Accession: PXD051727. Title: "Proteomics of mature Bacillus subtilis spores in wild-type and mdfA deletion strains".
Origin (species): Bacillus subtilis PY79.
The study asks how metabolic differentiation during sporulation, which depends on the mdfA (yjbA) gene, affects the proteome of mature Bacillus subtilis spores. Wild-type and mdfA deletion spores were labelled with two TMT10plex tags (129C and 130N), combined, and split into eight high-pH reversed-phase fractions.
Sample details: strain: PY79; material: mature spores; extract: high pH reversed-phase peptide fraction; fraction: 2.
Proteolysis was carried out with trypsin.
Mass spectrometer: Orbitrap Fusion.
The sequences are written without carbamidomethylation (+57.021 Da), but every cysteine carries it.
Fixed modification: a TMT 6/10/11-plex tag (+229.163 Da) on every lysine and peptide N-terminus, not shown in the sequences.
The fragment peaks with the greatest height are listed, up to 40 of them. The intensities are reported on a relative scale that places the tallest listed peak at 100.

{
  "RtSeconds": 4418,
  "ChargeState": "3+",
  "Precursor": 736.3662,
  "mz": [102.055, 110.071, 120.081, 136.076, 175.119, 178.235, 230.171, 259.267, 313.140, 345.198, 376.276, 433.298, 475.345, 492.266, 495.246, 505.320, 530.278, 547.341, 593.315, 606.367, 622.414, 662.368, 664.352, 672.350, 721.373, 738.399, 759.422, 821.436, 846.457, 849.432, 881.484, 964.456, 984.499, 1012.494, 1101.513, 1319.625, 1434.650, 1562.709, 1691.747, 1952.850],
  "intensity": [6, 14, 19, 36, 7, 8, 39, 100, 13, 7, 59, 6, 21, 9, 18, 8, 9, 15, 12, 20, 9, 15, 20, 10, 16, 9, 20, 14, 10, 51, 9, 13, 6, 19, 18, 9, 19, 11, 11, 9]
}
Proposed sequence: FDTAGQYVEDDDFVK, 98%
Mods: only the fixed ones | Calculated mass: 2206.0836 Da | Precursor error: -3.1 ppm | Intensity explained: 46% | Cleavages seen: 9 of 14 | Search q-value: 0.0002 | Protein: Putative ribosomal RNA large subunit methyltransferase YwbD (ywbD, P39587) | Observed mass: 2206.077 Da
Assigned peaks:
* 376.28 = y(1)
* 475.35 = y(2)
* 622.41 = y(3)
* 492.27 = b(2)
* 593.32 = b(3)
* 664.35 = b(4)
* 721.37 = b(5)
* 849.43 = b(6)
* 1012.49 = b(7)
* 821.44 = a(6)
* 984.50 = a(7)
* 102.06 = Imm-E
* 120.08 = Imm-F
* 136.08 = Imm-Y
* 230.17 = cleaved tag